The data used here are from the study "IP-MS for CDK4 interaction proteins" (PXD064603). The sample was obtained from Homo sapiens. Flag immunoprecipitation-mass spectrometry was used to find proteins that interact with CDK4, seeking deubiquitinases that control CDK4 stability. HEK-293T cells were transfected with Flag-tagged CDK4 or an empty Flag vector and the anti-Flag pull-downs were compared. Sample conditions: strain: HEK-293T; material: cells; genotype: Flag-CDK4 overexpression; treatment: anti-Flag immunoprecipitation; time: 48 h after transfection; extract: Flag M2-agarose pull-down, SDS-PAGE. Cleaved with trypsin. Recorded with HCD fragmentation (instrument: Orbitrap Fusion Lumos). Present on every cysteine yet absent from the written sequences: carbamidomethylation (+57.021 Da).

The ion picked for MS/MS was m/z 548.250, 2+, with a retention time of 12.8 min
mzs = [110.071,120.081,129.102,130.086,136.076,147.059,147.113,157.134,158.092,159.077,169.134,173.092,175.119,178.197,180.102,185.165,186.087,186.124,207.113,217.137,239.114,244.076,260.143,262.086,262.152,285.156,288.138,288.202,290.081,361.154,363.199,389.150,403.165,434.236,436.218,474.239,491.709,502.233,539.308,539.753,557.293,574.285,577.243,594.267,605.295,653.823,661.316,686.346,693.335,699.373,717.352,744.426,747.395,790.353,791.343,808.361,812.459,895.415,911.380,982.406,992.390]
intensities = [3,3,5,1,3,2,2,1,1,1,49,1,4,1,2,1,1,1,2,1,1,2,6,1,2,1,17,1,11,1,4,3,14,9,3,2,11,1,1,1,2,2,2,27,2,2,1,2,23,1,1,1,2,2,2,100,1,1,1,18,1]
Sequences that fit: no reliable match
Precursor neutral mass: 1094.485 Da